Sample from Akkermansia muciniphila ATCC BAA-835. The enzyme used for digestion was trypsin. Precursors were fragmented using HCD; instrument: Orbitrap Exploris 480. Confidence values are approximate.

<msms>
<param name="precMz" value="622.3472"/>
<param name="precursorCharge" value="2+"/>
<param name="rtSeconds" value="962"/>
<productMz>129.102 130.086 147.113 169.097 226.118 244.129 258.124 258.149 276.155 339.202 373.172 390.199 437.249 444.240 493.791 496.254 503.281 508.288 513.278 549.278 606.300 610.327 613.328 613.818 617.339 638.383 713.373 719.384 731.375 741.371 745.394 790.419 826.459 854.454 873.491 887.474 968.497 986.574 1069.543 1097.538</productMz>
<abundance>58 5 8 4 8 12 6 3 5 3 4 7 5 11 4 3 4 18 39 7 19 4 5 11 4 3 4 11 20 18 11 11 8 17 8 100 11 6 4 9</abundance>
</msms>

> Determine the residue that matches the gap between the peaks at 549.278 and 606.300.
The distance between the peaks is 57.022, which fits the residue mass of glycine (G), 57.021.

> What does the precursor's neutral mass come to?
1242.680 Da, i.e. (m/z − 1.00728) × 2.

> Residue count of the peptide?
The peptide has 11 residues.

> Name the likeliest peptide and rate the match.
#1 LDKPALGPNYR - 99%

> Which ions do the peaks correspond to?
b3-H2O = 339.202, y8(2+) = 444.240, y9(2+) = 508.288, y4 = 549.278, y5 = 606.300, b6 = 638.383, y6 = 719.384, y7 = 790.419, y8 = 887.474
Likely co-fragmented peptide: RLQDPMLNEK/2 at m/z 622.33, with y1 = 147.113, y2 = 276.155, y3 = 390.199, y4 = 503.281, b4 = 513.278, b5 = 610.327, y6 = 731.375, b6 = 741.371, b7 = 854.454, b8 = 968.497, b9 = 1097.538